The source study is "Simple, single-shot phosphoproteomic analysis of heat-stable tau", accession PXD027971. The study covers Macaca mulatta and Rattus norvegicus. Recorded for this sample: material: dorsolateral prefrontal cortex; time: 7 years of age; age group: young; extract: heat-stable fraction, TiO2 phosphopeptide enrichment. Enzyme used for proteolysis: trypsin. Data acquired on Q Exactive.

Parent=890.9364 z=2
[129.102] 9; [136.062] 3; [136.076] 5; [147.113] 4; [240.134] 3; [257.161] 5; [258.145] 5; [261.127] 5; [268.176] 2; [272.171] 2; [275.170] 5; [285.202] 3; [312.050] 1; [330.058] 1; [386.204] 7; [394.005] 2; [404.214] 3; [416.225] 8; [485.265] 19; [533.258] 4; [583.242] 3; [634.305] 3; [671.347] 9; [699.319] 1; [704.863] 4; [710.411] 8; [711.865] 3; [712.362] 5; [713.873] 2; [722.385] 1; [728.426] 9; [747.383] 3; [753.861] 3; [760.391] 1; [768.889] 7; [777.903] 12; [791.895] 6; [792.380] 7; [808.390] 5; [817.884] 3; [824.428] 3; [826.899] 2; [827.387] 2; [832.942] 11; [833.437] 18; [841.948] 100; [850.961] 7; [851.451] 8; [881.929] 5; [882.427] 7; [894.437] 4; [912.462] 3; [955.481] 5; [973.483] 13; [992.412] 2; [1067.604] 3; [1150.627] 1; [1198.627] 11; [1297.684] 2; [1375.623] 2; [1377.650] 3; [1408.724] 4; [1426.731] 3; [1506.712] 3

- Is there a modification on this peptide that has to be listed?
  Modified: yes (phosphorylation on S4).

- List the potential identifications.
  KRMS[+79.9663]PKPELTEEQK, confident

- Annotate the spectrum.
  129.102,y(1)-H2O
147.113,y(1)
257.161,y(2)-H2O
258.145,y(2)-NH3
268.176,b(2)-NH3
275.170,y(2)
285.202,b(2)
386.204,y(3)-H2O
404.214,y(3)
485.265,b(4)-H3PO4
533.258,y(4)
583.242,b(4)
634.305,y(5)
699.319,int PELTEE
704.863,b(12)-H3PO4++
710.411,b(6)-H3PO4
747.383,y(6)
753.861,b(12)++
768.889,b(13)-H3PO4++
777.903,y(13)-H3PO4++
808.390,b(6)
817.884,b(13)++
826.899,y(13)++
841.948,precursor-H3PO4++
881.929,precursor-H2O++
882.427,precursor-NH3++
955.481,y(8)-H2O
973.483,y(8)
1150.627,b(10)-H3PO4
1198.627,y(10)
1377.650,b(11)
1408.724,b(12)-H3PO4
1506.712,b(12)

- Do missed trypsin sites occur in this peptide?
  Cleavage was missed after K1 and R2, for a total of 2.

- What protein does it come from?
  Centrin-2 (CETN2, F7HT47, Macaca mulatta), residues 17 to 30 (other genes whose proteins hold it: 2).

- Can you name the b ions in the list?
  b2, b4, b6, b11, b12 and b13.